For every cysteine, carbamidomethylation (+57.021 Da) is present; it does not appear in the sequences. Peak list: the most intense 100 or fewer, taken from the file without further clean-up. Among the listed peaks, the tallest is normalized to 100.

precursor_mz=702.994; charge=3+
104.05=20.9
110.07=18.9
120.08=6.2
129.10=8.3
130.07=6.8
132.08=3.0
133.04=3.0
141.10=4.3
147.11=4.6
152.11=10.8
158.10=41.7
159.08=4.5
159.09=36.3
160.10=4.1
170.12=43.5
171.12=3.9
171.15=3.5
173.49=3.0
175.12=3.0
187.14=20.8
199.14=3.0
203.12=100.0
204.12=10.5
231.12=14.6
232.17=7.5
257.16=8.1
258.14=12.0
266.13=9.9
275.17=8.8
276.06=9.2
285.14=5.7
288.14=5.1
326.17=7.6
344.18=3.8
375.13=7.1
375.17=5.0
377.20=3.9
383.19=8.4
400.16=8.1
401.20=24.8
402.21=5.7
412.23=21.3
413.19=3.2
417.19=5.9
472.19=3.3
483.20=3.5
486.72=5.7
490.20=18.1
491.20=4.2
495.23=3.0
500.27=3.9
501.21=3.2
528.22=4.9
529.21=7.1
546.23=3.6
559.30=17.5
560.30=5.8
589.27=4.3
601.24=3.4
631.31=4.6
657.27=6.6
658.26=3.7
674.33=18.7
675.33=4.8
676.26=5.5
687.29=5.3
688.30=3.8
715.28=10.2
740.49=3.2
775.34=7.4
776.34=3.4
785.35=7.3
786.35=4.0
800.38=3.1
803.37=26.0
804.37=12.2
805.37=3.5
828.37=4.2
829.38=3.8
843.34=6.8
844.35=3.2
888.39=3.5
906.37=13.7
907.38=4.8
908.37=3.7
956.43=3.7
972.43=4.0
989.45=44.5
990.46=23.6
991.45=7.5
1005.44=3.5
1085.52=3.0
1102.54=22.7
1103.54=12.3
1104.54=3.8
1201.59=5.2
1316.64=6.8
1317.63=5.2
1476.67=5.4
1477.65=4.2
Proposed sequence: MVGEK(+86.04)CDVLWEDFHQK [0.90]
Cleavages seen: 14 of 15
Order taken from the database: M1-V2
What each peak is: immonium M = 104.05; immonium H = 110.07; immonium F = 120.08; y1-H2O = 129.10; immonium C(cam) = 133.04; y1 = 147.11; immonium W = 159.09; immonium W+i = 160.10; a2 = 203.12; a2+i = 204.12; b2 = 231.12; y2-H2O = 257.16; y2-NH3 = 258.14; int. HQ = 266.13; y2 = 275.17; int. CD = 276.06; int. FH = 285.14; b3 = 288.14; int. EK(+86.04)-H2O = 326.17; int. EK(+86.04) = 344.18; int. K(+86.04)C = 375.17; int. GEK(+86.04)-H2O = 383.19; int. DFH = 400.16; int. GEK(+86.04) = 401.20; int. GEK(+86.04)+i = 402.21; y3 = 412.23; int. FHQ = 413.19; b4 = 417.19; y7-NH3²⁺ = 486.72; int. K(+86.04)CD = 490.20; int. K(+86.04)CD+i = 491.20; y7²⁺ = 495.23; int. VGEK(+86.04) = 500.27; int. DFHQ = 528.22; int. EDFH = 529.21; y4 = 559.30; y4+i = 560.30; int. K(+86.04)CDV = 589.27; b5 = 631.31; y5 = 674.33; y6 = 803.37; y6+i = 804.37; y6+2i = 805.37; b7 = 906.37; b7+i = 907.38; b7+2i = 908.37; y7-NH3 = 972.43; y7 = 989.45; y7+i = 990.46; b8 = 1005.44; y8-NH3 = 1085.52; y8 = 1102.54; y8+i = 1103.54; y8+2i = 1104.54; y9 = 1201.59; y10 = 1316.64; y11 = 1476.67

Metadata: Species of origin: Mus musculus. Digest: trypsin. Acquisition details: instrument Q Exactive Plus, fragmentation HCD.